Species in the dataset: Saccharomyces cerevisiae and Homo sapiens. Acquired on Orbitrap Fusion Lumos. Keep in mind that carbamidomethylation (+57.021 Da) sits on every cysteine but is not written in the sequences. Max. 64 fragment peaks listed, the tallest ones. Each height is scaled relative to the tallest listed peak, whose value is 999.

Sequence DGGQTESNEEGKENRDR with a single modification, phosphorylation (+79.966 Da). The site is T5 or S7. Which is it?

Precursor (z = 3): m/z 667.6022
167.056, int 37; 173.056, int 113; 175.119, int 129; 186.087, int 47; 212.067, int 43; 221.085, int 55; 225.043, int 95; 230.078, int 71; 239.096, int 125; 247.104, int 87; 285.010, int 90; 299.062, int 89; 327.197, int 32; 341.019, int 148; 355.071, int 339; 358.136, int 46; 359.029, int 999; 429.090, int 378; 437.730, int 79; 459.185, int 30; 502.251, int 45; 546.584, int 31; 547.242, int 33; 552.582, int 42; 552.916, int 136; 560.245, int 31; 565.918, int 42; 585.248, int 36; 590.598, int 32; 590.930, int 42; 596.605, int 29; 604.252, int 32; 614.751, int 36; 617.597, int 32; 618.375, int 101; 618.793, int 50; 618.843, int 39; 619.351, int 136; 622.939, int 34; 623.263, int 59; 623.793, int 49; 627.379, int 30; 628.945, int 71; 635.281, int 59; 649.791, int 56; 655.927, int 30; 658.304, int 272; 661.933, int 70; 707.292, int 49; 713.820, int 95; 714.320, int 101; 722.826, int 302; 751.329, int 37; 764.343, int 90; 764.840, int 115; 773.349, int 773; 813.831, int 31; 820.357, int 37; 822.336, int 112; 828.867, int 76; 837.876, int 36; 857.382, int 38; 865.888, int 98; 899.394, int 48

Fits S7, not T5: b5 at 459.185 and y11^2 at 707.292. Localized to S7: DGGQTES[Phospho]NEEGKENRDR.

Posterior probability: 0.99
Ion assignments:
y1: 175.12
y7^2: 437.73
y8^2: 502.25
y10^2: 623.79
y11^2: 707.29
y13^2: 822.34
b2: 173.06
b3: 230.08
b4: 358.14
b5: 459.19
y11-H3PO4^2: 658.30
y12-H3PO4^2: 722.83
y13-H3PO4^2: 773.35
y13-NH3^2: 813.83
y15-H3PO4^2: 865.89
b3-H2O: 212.07
prec-NH3^3: 661.93